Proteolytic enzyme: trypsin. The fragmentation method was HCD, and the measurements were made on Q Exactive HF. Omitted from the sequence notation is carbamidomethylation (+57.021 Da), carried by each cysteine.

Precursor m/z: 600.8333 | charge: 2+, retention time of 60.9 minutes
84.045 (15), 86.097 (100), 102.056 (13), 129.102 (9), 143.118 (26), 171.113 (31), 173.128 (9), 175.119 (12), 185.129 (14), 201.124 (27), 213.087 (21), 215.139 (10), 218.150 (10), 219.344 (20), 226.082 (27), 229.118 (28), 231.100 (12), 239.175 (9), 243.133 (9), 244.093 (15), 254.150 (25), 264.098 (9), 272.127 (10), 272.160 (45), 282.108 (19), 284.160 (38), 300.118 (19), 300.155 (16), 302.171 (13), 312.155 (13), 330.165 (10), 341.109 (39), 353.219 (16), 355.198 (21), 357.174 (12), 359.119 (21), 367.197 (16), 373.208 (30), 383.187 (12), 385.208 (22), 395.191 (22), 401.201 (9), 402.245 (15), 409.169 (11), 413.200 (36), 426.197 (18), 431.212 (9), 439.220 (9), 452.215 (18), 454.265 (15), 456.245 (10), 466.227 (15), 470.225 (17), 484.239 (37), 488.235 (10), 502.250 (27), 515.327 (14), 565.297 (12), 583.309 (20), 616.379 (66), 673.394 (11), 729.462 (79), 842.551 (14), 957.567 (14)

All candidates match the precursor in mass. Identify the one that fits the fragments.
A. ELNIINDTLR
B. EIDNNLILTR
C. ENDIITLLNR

C.

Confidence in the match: confident
Fragment ions: 86.10 is Imm-L/I; 729.46 is y(6); 616.38 is y(5); 341.11 is b(3)-H2O; 226.08 is b(2)-H2O; 359.12 is b(3); 402.25 is y(3); 84.05 is Imm-E-H2O; 244.09 is b(2); 957.57 is y(8); 515.33 is y(4); 842.55 is y(7); 102.06 is a(1); 175.12 is y(1); 456.25 is int. NDII